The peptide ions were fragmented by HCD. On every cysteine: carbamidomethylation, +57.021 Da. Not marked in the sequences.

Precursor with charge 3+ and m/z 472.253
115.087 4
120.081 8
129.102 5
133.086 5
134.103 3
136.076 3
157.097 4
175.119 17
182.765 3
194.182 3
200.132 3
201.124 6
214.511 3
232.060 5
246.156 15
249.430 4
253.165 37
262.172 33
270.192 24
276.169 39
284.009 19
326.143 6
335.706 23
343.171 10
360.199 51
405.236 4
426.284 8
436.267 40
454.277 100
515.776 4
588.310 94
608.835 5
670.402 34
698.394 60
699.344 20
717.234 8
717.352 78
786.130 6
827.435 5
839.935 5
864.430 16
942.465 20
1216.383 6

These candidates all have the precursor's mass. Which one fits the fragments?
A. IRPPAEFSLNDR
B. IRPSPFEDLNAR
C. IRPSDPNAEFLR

Which one? B, IRPSPFEDLNAR. The b and y ion matches total 2 for A, 11 for B and 3 for C.

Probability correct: 0.99
Labelled peaks: imm F 120.081, y1 175.119, y2 246.156, b2-NH3 253.165, b2 270.192, b5²⁺ 276.169, y3-NH3 343.171, y3 360.199, a4 426.284, b4-H2O 436.267, b4 454.277, y5 588.310, a6 670.402, b6 698.394, y6-H2O 699.344, y6 717.352, b7 827.435, b8 942.465